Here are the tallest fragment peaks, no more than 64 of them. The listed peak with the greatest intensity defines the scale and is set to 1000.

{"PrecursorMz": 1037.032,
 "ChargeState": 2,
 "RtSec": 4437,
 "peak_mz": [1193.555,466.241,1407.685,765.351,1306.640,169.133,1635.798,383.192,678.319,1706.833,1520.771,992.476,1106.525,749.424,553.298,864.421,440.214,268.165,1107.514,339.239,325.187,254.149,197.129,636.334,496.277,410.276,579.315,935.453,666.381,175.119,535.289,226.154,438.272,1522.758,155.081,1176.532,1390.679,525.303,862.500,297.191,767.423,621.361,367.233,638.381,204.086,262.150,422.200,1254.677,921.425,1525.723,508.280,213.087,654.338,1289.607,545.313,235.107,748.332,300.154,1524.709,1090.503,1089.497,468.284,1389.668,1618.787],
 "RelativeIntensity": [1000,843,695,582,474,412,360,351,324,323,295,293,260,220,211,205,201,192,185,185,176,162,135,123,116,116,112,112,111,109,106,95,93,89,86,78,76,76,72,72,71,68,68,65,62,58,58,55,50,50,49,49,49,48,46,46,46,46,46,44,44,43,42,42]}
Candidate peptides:
1. IGPVADLTISNGAVSPDGFSR (prob. 0.99)
Modified residues: none; Calculated monoisotopic mass: 2072.0538 Da; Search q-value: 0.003; Neutral mass: 2072.049 Da; Peptide ends: one end was not made by the enzyme
Interpreted peaks:
155.081 → int(GP)
169.133 → int(PV-CO)
175.119 → y1
197.129 → int(PV)
213.087 → int(PD)
235.107 → int(FS)
254.149 → int(GPV)
262.150 → y2
268.165 → b3
300.154 → int(ADL)
325.187 → int(GPVA)
339.239 → a4
367.233 → b4
383.192 → int(PVAD)
410.276 → a5
438.272 → b5
466.241 → y4
496.277 → int(PVADL)
525.303 → a6
535.289 → b6-H2O
553.298 → b6
638.381 → a7
666.381 → b7
678.319 → y6
748.332 → y7-NH3
749.424 → b8-H2O
765.351 → y7
767.423 → b8
862.500 → b9-H2O
864.421 → y8
935.453 → y9
992.476 → y10
1089.497 → y11-NH3
1090.503 → y11-NH3 13C
1106.525 → y11
1107.514 → y11 13C
1176.532 → y12-NH3
1193.555 → y12
1289.607 → y13-NH3
1306.640 → y13
1389.668 → y14-H2O
1407.685 → y14
1520.771 → y15
1635.798 → y16
1706.833 → y17

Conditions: In terms of species, the sample is from Coriolopsis gallica. Sample conditions: strain: CLBE55 (BRFM 3473); material: culture supernatant (secretome); medium: M7 medium with 300 µM CuSO4. The digestion used trypsin. Source instrument: Q Exactive HF.